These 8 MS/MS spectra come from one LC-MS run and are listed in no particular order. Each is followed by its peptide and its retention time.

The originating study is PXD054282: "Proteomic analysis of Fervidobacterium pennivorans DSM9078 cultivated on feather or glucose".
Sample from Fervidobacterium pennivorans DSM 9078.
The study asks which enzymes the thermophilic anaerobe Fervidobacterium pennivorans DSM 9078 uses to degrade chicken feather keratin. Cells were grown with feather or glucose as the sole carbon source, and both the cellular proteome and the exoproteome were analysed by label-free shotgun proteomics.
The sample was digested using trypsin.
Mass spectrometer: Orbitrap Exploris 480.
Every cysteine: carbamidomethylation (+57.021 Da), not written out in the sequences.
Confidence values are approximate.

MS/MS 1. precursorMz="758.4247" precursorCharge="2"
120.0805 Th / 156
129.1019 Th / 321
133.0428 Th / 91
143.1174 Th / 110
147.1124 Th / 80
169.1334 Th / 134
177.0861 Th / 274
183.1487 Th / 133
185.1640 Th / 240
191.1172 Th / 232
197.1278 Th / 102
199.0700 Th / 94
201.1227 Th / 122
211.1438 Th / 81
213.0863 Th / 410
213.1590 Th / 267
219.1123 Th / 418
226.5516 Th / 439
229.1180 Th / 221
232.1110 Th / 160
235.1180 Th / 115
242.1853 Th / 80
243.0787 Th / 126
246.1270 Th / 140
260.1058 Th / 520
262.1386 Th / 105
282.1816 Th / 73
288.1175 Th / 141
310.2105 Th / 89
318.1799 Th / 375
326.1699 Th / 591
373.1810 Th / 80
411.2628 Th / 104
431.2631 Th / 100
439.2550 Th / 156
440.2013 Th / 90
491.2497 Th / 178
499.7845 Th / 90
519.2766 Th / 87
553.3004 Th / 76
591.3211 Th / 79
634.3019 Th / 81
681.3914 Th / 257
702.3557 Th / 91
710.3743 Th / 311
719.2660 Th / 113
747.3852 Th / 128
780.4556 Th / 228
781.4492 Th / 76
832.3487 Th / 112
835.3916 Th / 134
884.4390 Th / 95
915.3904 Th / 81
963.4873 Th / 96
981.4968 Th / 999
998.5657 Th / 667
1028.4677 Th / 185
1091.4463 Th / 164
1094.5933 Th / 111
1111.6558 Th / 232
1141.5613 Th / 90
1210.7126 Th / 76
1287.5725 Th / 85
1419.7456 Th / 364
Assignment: AFVIKPINDIVESA, probability 0.99
Peaks accounted for: [(998.5657, "b9"), (219.1123, "b2"), (318.1799, "b3"), (177.0861, "y2"), (1111.6558, "b10"), (191.1172, "a2"), (120.0805, "imm(F)"), (288.1175, "y3-H2O"), (431.2631, "b4"), (499.7845, "b9²⁺"), (591.3211, "y11-NH3²⁺"), (1210.7126, "b11")]
Retention time: 85.4 min

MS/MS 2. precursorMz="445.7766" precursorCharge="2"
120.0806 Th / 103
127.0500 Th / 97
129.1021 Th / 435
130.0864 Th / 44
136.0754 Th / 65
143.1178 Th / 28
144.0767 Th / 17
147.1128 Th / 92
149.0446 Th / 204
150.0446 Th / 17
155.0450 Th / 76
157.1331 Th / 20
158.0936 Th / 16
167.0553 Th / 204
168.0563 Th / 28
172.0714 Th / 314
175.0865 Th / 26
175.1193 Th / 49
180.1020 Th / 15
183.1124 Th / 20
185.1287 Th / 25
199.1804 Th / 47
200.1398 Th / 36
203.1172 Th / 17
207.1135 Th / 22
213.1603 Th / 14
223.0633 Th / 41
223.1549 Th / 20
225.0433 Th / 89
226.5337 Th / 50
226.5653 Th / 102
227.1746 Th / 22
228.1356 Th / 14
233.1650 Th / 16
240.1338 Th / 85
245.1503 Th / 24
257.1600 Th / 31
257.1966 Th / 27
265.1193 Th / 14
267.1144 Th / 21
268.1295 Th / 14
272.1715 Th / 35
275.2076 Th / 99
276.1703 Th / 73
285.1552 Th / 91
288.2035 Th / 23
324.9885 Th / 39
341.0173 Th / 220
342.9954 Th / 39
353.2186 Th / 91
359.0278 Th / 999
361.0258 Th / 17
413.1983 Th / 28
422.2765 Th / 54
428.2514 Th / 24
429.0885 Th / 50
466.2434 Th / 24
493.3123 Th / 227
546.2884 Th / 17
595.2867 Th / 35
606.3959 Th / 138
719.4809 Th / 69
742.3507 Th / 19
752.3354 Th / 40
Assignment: GNLIAFKK, probability 0.99
Peaks accounted for: [(129.1021, "y1-H2O"), (172.0714, "b2"), (493.3123, "y4"), (606.3959, "y5"), (120.0806, "imm(F)"), (275.2076, "y2"), (147.1128, "y1"), (285.1552, "b3"), (155.0450, "b2-NH3"), (719.4809, "y6"), (422.2765, "y3"), (130.0864, "y1-NH3"), (257.1600, "a3"), (257.1966, "y2-H2O"), (144.0767, "a2"), (268.1295, "b3-NH3")]
Retention time: 40.9 min

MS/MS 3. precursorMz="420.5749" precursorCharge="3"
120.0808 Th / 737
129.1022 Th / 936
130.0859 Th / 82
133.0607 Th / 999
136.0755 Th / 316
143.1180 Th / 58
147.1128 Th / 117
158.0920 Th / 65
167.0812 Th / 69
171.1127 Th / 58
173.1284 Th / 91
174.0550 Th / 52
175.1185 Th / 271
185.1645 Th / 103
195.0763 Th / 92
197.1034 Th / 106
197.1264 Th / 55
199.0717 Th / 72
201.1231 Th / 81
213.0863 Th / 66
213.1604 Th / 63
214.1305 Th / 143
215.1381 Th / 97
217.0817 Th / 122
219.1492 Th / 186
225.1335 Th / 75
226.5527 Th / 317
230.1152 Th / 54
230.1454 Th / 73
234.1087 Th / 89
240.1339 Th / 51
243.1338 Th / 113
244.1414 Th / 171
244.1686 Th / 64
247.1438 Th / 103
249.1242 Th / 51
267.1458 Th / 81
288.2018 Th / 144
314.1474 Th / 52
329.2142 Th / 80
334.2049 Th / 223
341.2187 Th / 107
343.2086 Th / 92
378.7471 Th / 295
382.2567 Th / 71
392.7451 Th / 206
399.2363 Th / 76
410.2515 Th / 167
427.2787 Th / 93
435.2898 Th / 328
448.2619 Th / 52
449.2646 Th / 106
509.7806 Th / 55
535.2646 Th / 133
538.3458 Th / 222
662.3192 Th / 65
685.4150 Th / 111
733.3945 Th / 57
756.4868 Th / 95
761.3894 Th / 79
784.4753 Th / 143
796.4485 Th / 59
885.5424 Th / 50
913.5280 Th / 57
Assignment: GRPVKFVIETN, probability 0.99
Peaks accounted for: [(133.0607, "y1"), (120.0808, "imm(F)"), (334.2049, "b6-H2O²⁺"), (538.3458, "b5"), (392.7451, "b7²⁺"), (410.2515, "b4"), (214.1305, "b2"), (784.4753, "b7"), (217.0817, "y2-NH3"), (685.4150, "b6"), (197.1034, "b2-NH3"), (756.4868, "a7"), (343.2086, "b6²⁺"), (234.1087, "y2"), (382.2567, "a4")]
Retention time: 37.6 min

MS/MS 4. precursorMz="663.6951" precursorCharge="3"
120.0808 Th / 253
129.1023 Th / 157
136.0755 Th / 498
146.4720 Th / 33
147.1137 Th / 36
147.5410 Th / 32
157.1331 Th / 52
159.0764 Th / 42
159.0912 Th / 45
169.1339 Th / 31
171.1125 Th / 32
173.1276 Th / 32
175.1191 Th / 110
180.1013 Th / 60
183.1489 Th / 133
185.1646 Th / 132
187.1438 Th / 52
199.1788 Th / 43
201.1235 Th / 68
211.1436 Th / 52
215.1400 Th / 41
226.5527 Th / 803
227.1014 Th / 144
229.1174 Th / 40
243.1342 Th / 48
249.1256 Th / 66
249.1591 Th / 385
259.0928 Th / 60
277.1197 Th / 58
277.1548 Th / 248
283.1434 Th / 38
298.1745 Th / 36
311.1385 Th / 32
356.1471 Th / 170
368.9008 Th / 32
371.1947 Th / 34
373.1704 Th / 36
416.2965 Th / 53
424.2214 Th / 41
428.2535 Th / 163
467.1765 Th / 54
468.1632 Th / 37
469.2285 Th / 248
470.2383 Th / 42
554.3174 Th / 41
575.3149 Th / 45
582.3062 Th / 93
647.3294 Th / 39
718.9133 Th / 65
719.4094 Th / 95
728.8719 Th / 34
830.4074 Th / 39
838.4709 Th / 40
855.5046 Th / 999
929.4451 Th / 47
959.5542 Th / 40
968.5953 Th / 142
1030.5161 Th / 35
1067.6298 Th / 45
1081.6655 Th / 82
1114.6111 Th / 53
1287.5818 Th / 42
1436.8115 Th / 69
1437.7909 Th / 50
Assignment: LYFEPEELIPLNDKLR, probability 0.99
Peaks accounted for: [(855.5046, "y7"), (136.0755, "imm(Y)"), (249.1591, "a2"), (120.0808, "imm(F)"), (469.2285, "internal PEEL"), (277.1548, "b2"), (356.1471, "internal EPE"), (428.2535, "y7²⁺"), (227.1014, "internal EP"), (968.5953, "y8"), (183.1489, "internal IP-CO"), (175.1191, "y1"), (719.4094, "y12²⁺ isotope"), (1081.6655, "y9"), (1436.8115, "y12"), (249.1256, "internal FE-CO"), (718.9133, "y12²⁺"), (259.0928, "internal EE"), (277.1197, "internal FE"), (416.2965, "y3"), (211.1436, "internal IP"), (243.1342, "internal EL"), (424.2214, "b3"), (215.1400, "internal EL-CO"), (838.4709, "y7-NH3"), (283.1434, "internal YF-CO"), (311.1385, "internal YF")]
Retention time: 90.8 min

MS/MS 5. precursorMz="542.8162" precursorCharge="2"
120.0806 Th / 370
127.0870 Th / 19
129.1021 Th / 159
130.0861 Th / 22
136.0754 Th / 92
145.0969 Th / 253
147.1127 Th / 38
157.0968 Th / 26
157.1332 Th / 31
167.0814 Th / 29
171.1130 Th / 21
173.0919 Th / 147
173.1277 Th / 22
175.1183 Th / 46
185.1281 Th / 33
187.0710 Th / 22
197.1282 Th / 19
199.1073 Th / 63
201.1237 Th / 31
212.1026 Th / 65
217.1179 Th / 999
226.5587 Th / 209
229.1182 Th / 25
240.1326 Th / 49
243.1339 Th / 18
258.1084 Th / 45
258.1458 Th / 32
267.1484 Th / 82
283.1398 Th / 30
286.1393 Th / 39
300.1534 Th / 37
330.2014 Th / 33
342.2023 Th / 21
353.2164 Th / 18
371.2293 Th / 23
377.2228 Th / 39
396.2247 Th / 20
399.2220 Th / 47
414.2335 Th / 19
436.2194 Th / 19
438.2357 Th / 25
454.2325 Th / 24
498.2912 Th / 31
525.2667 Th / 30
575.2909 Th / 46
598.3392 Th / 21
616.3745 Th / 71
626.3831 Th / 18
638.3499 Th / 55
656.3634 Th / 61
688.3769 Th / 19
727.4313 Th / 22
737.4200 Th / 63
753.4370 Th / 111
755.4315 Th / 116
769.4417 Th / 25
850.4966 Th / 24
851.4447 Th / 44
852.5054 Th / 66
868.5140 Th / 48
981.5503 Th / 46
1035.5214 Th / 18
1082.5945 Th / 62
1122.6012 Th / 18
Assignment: EKGVELVIPT, probability 0.99
Peaks accounted for: [(217.1179, "y2"), (755.4315, "b7"), (199.1073, "y2-H2O"), (737.4200, "b7-H2O"), (656.3634, "b6"), (638.3499, "b6-H2O"), (240.1326, "b2-H2O"), (868.5140, "b8"), (399.2220, "internal GVEL"), (286.1393, "internal GVE"), (330.2014, "y3"), (258.1458, "b2"), (525.2667, "b5-H2O"), (850.4966, "b8-H2O"), (727.4313, "a7"), (342.2023, "internal VEL"), (396.2247, "b4-H2O"), (414.2335, "b4")]
Retention time: 64.8 min

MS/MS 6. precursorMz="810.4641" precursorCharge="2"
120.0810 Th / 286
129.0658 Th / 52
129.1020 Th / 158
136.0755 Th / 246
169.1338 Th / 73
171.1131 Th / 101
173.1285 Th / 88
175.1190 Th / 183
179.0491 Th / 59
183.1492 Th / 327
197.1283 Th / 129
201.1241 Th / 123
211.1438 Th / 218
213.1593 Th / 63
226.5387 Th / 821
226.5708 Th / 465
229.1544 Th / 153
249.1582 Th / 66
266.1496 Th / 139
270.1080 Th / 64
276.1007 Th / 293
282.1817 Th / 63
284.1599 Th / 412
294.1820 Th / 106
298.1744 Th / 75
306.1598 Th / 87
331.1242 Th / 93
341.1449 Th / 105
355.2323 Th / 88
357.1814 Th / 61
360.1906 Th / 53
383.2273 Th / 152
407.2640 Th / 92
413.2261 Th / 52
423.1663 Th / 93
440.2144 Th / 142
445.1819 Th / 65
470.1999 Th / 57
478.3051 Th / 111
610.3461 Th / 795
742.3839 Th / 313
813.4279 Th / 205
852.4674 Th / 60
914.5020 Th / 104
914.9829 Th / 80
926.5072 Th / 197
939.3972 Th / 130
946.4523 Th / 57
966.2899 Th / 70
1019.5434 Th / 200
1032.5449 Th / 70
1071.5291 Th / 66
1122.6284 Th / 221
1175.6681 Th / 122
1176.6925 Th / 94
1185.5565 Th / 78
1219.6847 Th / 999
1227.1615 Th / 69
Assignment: LSTVPPVIAPLPEMR, probability 0.99
Peaks accounted for: [(1219.6847, "y11"), (610.3461, "y11²⁺"), (284.1599, "b3-H2O"), (742.3839, "y6"), (1122.6284, "y10"), (813.4279, "y7"), (926.5072, "y8"), (175.1190, "y1"), (383.2273, "b4-H2O"), (201.1241, "b2"), (478.3051, "internal PPVIA"), (294.1820, "internal VPP"), (407.2640, "internal PPVI"), (173.1285, "a2"), (306.1598, "y2"), (298.1744, "internal TVP"), (282.1817, "internal IAP")]
Retention time: 84.7 min

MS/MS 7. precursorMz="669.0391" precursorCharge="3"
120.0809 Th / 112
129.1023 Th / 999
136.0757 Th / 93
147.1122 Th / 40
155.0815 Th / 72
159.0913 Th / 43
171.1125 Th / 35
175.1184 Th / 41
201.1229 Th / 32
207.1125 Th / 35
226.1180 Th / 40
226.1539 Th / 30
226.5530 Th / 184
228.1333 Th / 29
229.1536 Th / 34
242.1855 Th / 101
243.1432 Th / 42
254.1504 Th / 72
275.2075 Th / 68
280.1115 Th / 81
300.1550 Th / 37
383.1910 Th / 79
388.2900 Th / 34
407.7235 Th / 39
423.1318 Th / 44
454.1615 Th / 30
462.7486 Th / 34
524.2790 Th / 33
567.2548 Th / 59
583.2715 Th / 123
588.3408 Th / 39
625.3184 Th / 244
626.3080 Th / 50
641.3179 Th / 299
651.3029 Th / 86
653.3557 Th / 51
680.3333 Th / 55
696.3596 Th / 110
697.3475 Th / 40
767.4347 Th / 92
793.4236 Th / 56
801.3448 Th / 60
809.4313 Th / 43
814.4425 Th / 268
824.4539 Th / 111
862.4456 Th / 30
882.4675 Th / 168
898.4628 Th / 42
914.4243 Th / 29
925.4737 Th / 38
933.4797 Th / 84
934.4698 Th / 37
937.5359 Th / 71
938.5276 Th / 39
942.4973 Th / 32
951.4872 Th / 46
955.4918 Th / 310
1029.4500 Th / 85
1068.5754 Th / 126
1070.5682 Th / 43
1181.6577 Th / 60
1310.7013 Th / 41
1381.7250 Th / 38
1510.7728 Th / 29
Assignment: IKPGVEAEIIGMSYEIKK, probability 0.99
Peaks accounted for: [(129.1023, "y1-H2O"), (955.4918, "y8"), (882.4675, "y16²⁺"), (1068.5754, "y9"), (583.2715, "internal PGVEAE"), (824.4539, "b8"), (242.1855, "b2"), (136.0757, "imm(Y)"), (767.4347, "y6"), (383.1910, "internal PGVE"), (254.1504, "internal PGV"), (937.5359, "b9"), (275.2075, "y2"), (1181.6577, "y10"), (898.4628, "y7"), (1310.7013, "y11"), (147.1122, "y1"), (1381.7250, "y12"), (300.1550, "internal VEA"), (388.2900, "y3"), (1510.7728, "y13")]
Retention time: 71.6 min

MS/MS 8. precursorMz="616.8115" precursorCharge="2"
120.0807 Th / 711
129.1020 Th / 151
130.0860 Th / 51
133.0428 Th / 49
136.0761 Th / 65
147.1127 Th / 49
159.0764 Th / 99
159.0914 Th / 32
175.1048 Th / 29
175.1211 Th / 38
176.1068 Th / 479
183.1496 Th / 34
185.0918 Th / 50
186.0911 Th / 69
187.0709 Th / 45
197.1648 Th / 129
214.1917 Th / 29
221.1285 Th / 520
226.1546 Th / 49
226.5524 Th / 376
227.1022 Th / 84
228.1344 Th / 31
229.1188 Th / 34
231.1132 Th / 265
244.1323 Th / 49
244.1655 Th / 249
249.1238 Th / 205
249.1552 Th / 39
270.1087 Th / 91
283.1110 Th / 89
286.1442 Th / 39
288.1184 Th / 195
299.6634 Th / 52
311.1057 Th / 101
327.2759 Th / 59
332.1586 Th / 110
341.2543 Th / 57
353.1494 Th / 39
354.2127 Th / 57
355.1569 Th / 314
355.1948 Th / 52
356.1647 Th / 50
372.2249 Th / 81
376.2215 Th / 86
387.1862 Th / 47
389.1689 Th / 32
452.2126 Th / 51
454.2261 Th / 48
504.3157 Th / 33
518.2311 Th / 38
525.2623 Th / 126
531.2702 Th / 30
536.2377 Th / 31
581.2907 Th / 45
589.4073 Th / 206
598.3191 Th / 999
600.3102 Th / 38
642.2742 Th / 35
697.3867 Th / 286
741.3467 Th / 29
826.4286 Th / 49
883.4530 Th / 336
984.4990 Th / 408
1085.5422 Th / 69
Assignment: FTTGQ(deam)VPEQPK, probability 0.99
Peaks accounted for: [(598.3191, "y5"), (120.0807, "imm(F)"), (221.1285, "a2"), (984.4990, "y9"), (883.4530, "y8"), (697.3867, "y6"), (231.1132, "b2-H2O"), (244.1655, "y2"), (249.1238, "b2"), (288.1184, "internal TGQ(deam)"), (129.1020, "y1-H2O"), (332.1586, "b3-H2O"), (159.0764, "internal TG"), (270.1087, "internal TGQ(deam)-H2O"), (227.1022, "internal PE"), (372.2249, "y3"), (1085.5422, "y10"), (354.2127, "y3-H2O"), (355.1948, "y3-NH3"), (299.6634, "y5²⁺"), (130.0860, "y1-NH3"), (452.2126, "internal PEQP"), (826.4286, "y7"), (147.1127, "y1"), (226.1546, "y2-H2O"), (454.2261, "internal VPEQ"), (387.1862, "internal TGQ(deam)V"), (581.2907, "y5-NH3"), (187.0709, "internal GQ(deam)"), (229.1188, "internal Q(deam)V"), (389.1689, "internal TTGQ(deam)"), (536.2377, "b5")]
Retention time: 33.2 min